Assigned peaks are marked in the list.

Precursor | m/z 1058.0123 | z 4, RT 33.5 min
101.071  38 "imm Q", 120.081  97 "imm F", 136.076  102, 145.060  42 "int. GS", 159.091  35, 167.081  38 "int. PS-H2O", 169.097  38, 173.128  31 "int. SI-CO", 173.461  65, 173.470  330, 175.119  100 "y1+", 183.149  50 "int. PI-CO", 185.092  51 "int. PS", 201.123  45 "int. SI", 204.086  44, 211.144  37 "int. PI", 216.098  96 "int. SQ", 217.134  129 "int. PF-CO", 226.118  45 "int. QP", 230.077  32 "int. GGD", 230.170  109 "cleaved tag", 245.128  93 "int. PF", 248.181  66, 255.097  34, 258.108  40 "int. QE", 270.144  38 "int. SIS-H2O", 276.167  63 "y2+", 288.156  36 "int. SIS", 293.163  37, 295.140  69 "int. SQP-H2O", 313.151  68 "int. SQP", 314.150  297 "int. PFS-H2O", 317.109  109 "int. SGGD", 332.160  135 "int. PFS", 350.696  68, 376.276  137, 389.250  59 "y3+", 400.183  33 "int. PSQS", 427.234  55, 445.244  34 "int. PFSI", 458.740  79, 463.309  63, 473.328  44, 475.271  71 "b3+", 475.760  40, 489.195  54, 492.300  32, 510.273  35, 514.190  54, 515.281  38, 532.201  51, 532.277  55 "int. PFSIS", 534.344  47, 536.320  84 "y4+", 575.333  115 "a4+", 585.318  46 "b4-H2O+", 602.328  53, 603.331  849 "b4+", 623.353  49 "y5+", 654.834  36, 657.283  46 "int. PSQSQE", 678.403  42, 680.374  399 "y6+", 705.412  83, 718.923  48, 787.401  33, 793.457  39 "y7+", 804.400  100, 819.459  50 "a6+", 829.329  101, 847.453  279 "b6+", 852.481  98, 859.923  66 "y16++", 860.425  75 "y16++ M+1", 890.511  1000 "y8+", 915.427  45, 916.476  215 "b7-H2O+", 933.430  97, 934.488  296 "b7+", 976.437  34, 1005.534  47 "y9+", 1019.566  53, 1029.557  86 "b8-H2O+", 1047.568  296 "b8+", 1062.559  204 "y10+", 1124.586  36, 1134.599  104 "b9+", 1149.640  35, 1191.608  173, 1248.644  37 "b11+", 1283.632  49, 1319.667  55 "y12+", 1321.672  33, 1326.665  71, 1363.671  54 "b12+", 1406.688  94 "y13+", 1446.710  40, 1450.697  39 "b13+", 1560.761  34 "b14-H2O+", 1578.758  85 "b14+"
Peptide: [+229.1629]-TGSQPFSISGGDSQPFSISGSQEPSQSQEGDPIGSFLTR (confidence 0.99)
Calculated mass: 4228.0035 Da; Precursor error: +3.9 ppm; Explained intensity: 71%; Observed mass: 4228.020 Da; Stretches of unproven order: T1-S3, P5-F6, P15-E23, P24-Q26, Q28-E29

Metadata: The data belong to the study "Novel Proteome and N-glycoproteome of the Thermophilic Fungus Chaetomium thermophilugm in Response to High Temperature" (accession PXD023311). The origin of the sample is Thermochaetoides thermophila. The sample: strain: CGMCC 3.17990; material: mycelium; medium: CCM medium; time: 3 days growth; temperature: 30, 50 and 55 °C mixed in one TMT set; fraction: 3. Digestion: trypsin. Run on Q Exactive Plus, fragmented with HCD.